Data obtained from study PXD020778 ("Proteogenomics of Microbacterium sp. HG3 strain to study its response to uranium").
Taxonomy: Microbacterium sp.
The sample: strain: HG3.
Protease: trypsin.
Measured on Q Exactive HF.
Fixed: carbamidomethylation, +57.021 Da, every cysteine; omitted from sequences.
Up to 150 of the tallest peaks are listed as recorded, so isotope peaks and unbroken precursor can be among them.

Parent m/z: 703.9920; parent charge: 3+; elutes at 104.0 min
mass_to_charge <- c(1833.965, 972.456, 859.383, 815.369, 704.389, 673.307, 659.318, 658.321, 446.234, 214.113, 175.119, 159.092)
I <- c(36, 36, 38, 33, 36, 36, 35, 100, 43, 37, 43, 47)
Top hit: THADTFWIFDAFPDEAAR - fairly confident, 90%
Calculated mass: 2108.9592 Da
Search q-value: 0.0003
Order taken from the database: T1-F6, F9-F12, P13-D14, E15-A17
Fragment matches:
* 175.12 = y1
* 446.23 = y4
* 658.32 = y6
* 673.31 = b6
* 859.38 = b7
* 972.46 = b8
* 159.09 = immonium W